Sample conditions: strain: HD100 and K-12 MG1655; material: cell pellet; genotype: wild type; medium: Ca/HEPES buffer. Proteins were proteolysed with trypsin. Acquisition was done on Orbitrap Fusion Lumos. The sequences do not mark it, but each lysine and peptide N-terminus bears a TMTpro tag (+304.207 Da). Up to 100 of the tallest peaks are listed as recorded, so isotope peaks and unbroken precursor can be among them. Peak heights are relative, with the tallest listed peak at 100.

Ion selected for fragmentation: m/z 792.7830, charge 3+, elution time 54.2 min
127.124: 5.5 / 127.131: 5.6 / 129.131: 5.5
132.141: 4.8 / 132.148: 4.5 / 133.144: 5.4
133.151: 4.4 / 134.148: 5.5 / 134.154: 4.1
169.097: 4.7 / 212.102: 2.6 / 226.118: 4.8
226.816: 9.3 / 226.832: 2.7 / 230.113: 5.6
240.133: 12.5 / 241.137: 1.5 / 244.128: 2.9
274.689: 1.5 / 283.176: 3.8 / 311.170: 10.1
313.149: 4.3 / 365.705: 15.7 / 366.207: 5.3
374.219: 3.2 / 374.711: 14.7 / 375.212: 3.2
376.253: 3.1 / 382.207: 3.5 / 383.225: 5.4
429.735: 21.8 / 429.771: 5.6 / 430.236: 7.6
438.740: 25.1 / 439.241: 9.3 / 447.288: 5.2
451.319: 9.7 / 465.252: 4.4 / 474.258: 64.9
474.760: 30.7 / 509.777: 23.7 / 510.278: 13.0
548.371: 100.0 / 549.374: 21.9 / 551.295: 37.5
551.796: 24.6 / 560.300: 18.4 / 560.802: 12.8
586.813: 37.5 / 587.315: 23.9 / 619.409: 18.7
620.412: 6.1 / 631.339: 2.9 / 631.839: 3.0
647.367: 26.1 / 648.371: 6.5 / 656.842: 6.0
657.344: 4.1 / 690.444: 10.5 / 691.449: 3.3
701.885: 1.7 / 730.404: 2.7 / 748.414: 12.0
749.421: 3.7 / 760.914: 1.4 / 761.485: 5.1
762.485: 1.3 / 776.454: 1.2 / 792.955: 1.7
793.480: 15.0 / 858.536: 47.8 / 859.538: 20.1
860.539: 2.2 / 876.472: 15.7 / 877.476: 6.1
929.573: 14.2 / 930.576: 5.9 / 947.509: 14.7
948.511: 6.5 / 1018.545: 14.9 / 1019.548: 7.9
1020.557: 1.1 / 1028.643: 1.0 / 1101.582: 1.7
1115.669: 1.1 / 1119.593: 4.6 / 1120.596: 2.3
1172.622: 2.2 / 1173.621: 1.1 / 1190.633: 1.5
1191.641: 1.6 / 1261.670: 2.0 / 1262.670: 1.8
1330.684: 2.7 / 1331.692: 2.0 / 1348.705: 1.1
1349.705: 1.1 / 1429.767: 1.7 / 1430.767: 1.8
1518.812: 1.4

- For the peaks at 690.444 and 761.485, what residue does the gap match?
  Gap: 71.041 | Match: alanine (A) | Residue mass: 71.037

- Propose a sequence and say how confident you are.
  AAAETQAATAASVAPAAAPK
Reliability: 99%

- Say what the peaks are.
  451.32 = y1, 548.37 = y2, 274.69 = y2^2, 619.41 = y3, 690.44 = y4, 761.49 = y5, 858.54 = y6, 429.77 = y6^2, 929.57 = y7, 1028.64 = y8, 1115.67 = y9, 376.25 = b1, 447.29 = b2, 647.37 = b4, 748.41 = b5, 876.47 = b6, 947.51 = b7, 1018.55 = b8, 1119.59 = b9, 1190.63 = b10, 1261.67 = b11, 1348.71 = b12, 1518.81 = b14, 730.40 = b5-H2O, 1101.58 = b9-H2O, 1172.62 = b10-H2O, 1330.68 = b12-H2O, 1429.77 = b13-H2O, 169.10 = int(AP), 212.10 = int(TQ-H2O), 226.12 = int(AAT-H2O), 230.11 = int(TQ), 240.13 = int(APA), 244.13 = int(AAT), 311.17 = int(APAA), 127.12 = reporter, 127.13 = reporter, 129.13 = reporter, 132.14 = reporter, 132.15 = reporter, 133.14 = reporter, 133.15 = reporter, 134.15 = reporter, 134.15 = reporter, 241.14 = int(APA) 13C, 549.37 = y2 13C, 620.41 = y3 13C, 648.37 = b4 13C, 691.45 = y4 13C, 749.42 = b5 13C, 762.49 = y5 13C, 859.54 = y6 13C, 860.54 = y6 13C2, 877.48 = b6 13C, 930.58 = y7 13C, 948.51 = b7 13C, 1019.55 = b8 13C, 1020.56 = b8 13C2, 1120.60 = b9 13C, 1173.62 = b10-H2O 13C, 1191.64 = b10 13C, 1262.67 = b11 13C, 1331.69 = b12-H2O 13C, 1349.71 = b12 13C, 1430.77 = b13-H2O 13C

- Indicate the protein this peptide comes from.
  Outer membrane protein beta-barrel domain-containing protein (Bd0101, Q6MRH9), residues 95 to 114.

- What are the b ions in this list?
  b1, b2, b4, b5, b6, b7, b8, b9, b10, b11, b12 and b14.

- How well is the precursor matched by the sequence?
  theoretical_mz=792.7841; error=-1.4 ppm.